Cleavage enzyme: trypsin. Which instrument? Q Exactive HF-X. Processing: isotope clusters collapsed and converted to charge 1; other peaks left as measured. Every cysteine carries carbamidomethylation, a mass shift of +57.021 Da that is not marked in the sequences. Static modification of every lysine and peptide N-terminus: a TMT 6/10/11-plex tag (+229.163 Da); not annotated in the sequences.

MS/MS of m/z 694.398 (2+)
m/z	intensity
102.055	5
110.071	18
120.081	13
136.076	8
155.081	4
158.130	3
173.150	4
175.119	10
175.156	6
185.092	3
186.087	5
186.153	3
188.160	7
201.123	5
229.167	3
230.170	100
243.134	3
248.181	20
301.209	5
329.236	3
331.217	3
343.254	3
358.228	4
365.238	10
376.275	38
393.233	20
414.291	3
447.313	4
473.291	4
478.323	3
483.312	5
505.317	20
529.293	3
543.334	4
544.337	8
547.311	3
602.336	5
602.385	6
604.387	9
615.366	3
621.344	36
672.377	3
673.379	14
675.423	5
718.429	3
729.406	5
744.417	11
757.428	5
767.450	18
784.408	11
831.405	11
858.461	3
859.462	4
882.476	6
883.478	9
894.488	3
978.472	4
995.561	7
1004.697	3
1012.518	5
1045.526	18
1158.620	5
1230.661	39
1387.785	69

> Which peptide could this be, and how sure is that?
#1 YLDYVEK (99%)

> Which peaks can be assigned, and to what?
- y1, 376.275
- y2, 505.317
- y3, 604.387
- y4, 767.450
- y5, 882.476
- y6, 995.561
- b1, 393.233
- b3, 621.344
- b4, 784.408
- b5, 883.478
- b6, 1012.518
- a1, 365.238
- a2, 478.323
- parent, 1387.785
- Imm-E, 102.055
- Imm-Y, 136.076
- whole tag, 230.170

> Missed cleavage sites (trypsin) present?
Zero missed sites.

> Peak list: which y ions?
y1, y2, y3, y4, y5 and y6.

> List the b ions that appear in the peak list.
b1, b3, b4, b5 and b6.